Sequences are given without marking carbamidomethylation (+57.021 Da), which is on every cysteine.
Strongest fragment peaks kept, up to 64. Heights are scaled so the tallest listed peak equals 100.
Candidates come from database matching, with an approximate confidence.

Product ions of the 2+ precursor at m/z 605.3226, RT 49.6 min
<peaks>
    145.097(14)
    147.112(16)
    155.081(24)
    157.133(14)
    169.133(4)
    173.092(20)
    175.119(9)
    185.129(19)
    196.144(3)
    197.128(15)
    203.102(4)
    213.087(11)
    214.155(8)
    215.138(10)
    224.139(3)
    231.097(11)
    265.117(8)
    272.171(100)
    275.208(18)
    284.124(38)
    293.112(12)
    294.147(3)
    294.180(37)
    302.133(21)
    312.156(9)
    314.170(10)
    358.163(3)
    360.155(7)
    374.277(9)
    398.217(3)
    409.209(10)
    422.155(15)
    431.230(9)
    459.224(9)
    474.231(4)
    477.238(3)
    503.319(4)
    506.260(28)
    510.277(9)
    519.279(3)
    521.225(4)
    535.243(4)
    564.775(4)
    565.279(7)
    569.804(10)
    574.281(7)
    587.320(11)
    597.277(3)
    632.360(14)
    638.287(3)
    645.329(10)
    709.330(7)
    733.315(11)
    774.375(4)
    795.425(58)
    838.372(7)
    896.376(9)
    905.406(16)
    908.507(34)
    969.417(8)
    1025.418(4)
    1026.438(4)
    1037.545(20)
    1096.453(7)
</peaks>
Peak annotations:
- 147.112: y1
- 275.208: y2
- 374.277: y3
- 503.319: y4
- 632.360: y5
- 795.425: y6
- 398.217: y6 2+
- 908.507: y7
- 1037.545: y8
- 519.279: y8 2+
- 569.804: y9 2+
- 173.092: b2
- 302.133: b3
- 510.277: y8-H2O 2+
- 155.081: b2-H2O
- 284.124: b3-H2O
- 145.097: a2
- 358.163: int(EEV)
- 422.155: int(YEE)
- 521.225: int(YEEV)
- 535.243: int(EIYE)
Call: ATEIYEEVKK
Certainty: very strong
Chemical formula: C54H88N12O19
Calculated monoisotopic mass: 1208.6289 Da
Precursor error: +1.5 ppm
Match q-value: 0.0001
Source protein: peptidylprolyl isomerase (B9G79_00065, A0A1Z3N3N2)
Organism: Bdellovibrio bacteriovorus

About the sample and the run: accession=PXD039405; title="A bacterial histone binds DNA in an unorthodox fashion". The sample: organism: Bdellovibrio bacteriovorus; material: cells; extract: whole cell extract; method: Q Exactive, HCD, 120 min gradient. Proteins were cut into peptides with trypsin. How were the ions fragmented? By HCD.